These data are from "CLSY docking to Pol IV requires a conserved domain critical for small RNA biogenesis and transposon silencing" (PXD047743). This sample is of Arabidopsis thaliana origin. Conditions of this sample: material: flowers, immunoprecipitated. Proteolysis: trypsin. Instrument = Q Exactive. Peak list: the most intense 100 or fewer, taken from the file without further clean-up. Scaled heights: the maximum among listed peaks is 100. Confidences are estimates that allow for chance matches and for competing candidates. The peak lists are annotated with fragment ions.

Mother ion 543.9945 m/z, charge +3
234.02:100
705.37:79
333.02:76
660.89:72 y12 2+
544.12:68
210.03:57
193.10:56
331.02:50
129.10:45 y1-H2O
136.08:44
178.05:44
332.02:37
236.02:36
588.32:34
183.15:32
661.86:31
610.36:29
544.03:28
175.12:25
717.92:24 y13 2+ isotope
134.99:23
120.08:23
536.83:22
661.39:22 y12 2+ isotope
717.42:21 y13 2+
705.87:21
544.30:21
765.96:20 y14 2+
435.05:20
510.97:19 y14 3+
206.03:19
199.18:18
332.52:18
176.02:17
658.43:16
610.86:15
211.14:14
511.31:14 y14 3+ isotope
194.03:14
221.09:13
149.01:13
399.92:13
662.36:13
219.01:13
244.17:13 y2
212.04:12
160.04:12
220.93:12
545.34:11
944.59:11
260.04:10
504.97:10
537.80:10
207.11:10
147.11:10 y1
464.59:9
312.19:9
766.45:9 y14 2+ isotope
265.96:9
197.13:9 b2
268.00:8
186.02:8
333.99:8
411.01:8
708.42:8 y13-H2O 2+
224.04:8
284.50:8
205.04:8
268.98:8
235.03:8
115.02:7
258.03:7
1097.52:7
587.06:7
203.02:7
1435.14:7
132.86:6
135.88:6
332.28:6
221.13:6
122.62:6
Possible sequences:
1) VPLPQKPQKSVPSPK - 0.90
Elemental formula: C75H128N20O20
Explained intensity: 17%
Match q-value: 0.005
Precursor neutral mass: 1628.962 Da
Order taken from the database: P4-S13